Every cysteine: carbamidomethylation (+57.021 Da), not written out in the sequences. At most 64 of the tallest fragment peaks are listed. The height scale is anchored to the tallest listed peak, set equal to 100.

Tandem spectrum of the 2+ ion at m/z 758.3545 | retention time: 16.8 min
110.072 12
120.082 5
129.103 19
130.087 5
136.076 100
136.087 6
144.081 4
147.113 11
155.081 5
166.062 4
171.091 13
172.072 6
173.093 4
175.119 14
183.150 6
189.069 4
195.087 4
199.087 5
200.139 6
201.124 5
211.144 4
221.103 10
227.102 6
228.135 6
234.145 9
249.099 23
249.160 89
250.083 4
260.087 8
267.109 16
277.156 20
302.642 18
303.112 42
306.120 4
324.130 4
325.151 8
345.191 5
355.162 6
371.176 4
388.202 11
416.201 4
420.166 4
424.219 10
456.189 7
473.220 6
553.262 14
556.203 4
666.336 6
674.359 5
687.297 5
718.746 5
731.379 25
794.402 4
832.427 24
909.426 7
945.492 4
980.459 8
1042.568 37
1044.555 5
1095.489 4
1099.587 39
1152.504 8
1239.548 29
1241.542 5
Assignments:
mz,ion
147.11,y1
234.15,y2
424.22,y3
553.26,y4
666.34,y5
794.40,y6
909.43,y7
980.46,y8
1095.49,y9
1152.50,y10
1239.55,y11
277.16,b2
129.10,y1-H2O
130.09,y1-NH3
249.16,a2
201.12,internal LS
260.09,internal SGD
136.08,Y immonium
Putative peptide: YLSGDADQIEW(kyn)SK - 0.90
Modifications: oxidation to kynurenine on W11 | Elemental formula: C66H98N16O25 | Monoisotopic mass: 1514.6889 Da | Error: +3.7 ppm | Matched intensity: 45% | Protein: UTP--glucose-1-phosphate uridylyltransferase (LOC100830469, I1ISL8) | Location: 42-54 | Neutral mass: 1514.694 Da

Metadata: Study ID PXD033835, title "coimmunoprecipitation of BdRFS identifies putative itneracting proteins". In terms of species, the sample is from Brachypodium distachyon. Sample details: material: leaf; health: healthy; extract: co-immunoprecipitation eluate, in-gel trypsin digest. The proteins were cleaved with trypsin. The fragmentation method was HCD, and the measurements were made on Q Exactive HF.